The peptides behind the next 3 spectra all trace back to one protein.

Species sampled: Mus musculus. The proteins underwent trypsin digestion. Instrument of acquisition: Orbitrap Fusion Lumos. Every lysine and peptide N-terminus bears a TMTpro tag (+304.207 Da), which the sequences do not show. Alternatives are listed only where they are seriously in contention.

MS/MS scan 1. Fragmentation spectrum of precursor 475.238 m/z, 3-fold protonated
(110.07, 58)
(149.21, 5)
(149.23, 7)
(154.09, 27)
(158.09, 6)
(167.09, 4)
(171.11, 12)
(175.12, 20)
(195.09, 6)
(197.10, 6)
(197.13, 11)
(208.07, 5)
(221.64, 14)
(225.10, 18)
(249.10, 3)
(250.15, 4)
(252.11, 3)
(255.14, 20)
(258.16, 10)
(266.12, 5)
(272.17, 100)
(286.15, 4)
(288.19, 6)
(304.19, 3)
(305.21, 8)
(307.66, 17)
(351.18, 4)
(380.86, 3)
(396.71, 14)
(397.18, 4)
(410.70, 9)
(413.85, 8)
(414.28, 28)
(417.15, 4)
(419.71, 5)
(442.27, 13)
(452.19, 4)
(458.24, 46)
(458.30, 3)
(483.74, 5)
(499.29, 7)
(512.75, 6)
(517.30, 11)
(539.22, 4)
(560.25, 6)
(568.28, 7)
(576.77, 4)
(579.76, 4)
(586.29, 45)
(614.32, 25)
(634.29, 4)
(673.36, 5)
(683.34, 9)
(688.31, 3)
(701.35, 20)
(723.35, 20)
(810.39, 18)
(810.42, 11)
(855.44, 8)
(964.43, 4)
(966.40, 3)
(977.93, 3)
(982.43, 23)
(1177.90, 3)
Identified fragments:
- y2+, 272.17
- immonium H, 110.07
- y4+, 458.24
- y5+, 586.29
- a1+, 414.28
- b3+, 614.32
- y9+, 982.43
- y2-NH3+, 255.14
- b4+, 701.35
- y6+, 723.35
- y1+, 175.12
- int(SH), 225.10
- y7+, 810.39
- b3++, 307.66
- b1++, 221.64
- b1+, 442.27
- b4-H2O+, 683.34
- b5-H2O++, 410.70
- whole tag, 305.21
- b2+, 499.29
- y5-H2O+, 568.28
- y1-NH3+, 158.09
- int(SH-CO), 197.10
- a4+, 673.36
- b6++, 483.74
- int(HQ), 266.12
- b5++, 419.71
- y9-H2O+, 964.43
- b4++, 351.18
- y7-NH3++, 397.18
- b2++, 250.15
- int(HQGE), 452.19
- b8++, 576.77
Peptide matches:
- HGN(+0.98)SHQGEPR (confidence 0.99)

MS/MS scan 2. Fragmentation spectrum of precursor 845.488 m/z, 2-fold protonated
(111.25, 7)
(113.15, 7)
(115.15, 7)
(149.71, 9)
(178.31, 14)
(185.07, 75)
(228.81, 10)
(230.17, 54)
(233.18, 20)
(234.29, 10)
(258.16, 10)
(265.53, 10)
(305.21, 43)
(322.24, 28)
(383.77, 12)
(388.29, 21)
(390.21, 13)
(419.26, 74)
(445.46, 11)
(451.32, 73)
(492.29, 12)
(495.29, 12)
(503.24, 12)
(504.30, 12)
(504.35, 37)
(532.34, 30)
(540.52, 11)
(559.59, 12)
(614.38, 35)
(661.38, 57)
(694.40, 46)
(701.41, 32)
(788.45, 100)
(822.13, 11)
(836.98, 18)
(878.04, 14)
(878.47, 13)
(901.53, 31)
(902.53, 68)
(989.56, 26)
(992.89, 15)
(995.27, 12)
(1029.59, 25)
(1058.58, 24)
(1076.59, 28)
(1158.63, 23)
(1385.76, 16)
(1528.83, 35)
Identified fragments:
- y4+, 788.45
- b1+, 419.26
- y1+, 451.32
- b5+, 902.53
- b3+, 661.38
- whole tag, 305.21
- a2+, 504.35
- y2+, 614.38
- y3+, 701.41
- y5+, 901.53
- b2+, 532.34
- b7+, 1076.59
- b6+, 989.56
- y6+, 1029.59
- b7-H2O+, 1058.58
- y7+, 1158.63
Peptide matches:
- NIEQISSYK (confidence 0.99)

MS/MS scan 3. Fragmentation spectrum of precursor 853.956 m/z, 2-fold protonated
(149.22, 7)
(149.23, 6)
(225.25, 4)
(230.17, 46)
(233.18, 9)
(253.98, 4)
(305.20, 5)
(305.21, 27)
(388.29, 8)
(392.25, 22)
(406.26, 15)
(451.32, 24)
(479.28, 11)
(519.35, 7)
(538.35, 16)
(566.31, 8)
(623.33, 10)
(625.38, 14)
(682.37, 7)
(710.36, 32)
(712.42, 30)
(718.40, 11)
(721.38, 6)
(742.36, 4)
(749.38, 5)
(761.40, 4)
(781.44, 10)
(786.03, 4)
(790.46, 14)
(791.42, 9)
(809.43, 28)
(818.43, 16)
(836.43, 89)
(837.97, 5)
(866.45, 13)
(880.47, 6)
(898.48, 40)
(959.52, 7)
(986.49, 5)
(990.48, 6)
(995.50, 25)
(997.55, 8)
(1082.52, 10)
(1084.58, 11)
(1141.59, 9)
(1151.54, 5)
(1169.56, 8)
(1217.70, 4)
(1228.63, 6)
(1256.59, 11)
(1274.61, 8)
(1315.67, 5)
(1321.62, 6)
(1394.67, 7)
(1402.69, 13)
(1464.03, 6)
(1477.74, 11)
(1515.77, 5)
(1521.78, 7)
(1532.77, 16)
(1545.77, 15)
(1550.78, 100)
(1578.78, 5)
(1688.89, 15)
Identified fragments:
- y6+, 898.48
- b5+, 710.36
- y4+, 712.42
- b6+, 809.43
- whole tag, 305.21
- b8+, 995.50
- y1+, 451.32
- b1+, 392.25
- y2+, 538.35
- y3+, 625.38
- b7+, 866.45
- b11+, 1256.59
- y8+, 1084.58
- b2+, 479.28
- b4+, 623.33
- b9+, 1082.52
- a6+, 781.44
- y9+, 1141.59
- b6-H2O+, 791.42
- y7+, 997.55
- b10+, 1169.56
- b3+, 566.31
- a5+, 682.37
- y10+, 1228.63
- y6-H2O+, 880.47
- y11+, 1315.67
- b10-H2O+, 1151.54
Peptide matches:
- SSSGSVGESSSK (confidence 0.99)

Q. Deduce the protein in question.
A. Keratin, type I cytoskeletal 10 (KRT10, P13645, Homo sapiens).

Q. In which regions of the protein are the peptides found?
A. HGNSHQGEPR (185-194), NIEQISSYK (354-362), SSSGSVGESSSK (569-580).

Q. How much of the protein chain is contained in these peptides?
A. Sequence coverage: 31/584 residues, 5%.